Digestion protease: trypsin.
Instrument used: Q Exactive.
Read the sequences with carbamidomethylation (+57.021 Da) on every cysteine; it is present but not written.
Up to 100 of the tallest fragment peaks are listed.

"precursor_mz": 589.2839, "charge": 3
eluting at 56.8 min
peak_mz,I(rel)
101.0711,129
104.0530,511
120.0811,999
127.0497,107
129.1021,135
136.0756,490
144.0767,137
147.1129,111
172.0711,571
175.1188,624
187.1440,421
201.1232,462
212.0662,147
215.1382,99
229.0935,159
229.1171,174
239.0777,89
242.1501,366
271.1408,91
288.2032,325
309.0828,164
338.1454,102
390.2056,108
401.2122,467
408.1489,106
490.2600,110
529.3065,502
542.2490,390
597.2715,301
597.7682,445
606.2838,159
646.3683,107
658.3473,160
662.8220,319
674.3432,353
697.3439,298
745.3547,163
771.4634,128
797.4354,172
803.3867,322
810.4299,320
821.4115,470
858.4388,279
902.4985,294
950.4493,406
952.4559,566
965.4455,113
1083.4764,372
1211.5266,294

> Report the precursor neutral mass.
Applying (m/z − 1.00728) × 3 yields 1764.830 Da.

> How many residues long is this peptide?
Its length is 15 residues.

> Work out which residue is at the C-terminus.
R = arginine.

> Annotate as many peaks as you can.
  101.0711 immonium Q
  104.0530 immonium M
  136.0756 immonium Y
  144.0767 a2
  172.0711 b2
  175.1188 y1
  212.0662 b3-NH3
  229.0935 b3
  242.1501 internal LQ
  271.1408 internal GNV
  401.2122 y3
  529.3065 y4
  542.2490 y8^2
  597.2715 y9-H2O^2
  597.7682 y9-NH3^2
  606.2838 y9^2
  658.3473 y5
  662.8220 y10^2
  821.4115 y6
  952.4559 y7
  1083.4764 y8

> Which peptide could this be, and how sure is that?
NGGNVLQMMYEKPER - secure, 99%